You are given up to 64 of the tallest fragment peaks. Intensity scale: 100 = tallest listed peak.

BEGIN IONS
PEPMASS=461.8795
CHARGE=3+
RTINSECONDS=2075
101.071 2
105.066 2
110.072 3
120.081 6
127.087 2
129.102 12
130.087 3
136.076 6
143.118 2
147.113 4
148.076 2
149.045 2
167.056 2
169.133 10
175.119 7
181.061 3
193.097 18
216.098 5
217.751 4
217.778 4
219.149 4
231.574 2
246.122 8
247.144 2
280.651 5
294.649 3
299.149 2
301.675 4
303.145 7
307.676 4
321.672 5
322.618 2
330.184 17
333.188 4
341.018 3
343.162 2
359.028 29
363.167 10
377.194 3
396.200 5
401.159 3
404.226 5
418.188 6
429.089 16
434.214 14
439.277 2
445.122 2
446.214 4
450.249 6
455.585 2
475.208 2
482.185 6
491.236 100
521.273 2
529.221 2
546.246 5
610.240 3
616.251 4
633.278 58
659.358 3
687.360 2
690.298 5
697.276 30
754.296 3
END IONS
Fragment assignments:
m/z 175.12: y1 +R
m/z 482.19: y3 +C[Carbamidomethyl]M[Oxidation]
m/z 610.24: y4 +Q
m/z 697.28: y5 +S
m/z 377.19: b2 +[Carbamidomethyl]-YR
m/z 491.24: b3 +N
m/z 246.12: b3++
m/z 294.65: b4++ +P
m/z 687.36: b5 +V
m/z 418.19: y3-CH4SO
m/z 546.25: y4-CH4SO
m/z 633.28: y5-CH4SO
m/z 193.10: a1
m/z 659.36: a5
m/z 101.07: imm(Q)
m/z 136.08: imm(Y)
Putative peptide: [Carbamidomethyl]-YRNPVSQC[Carbamidomethyl]M[Oxidation]R
P(correct): 70%
Observed mass: 1382.617 Da

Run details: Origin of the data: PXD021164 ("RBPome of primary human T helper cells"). Biological source: Homo sapiens. Digestion: trypsin. The spectra come from Q Exactive HF, and fragmentation was by HCD.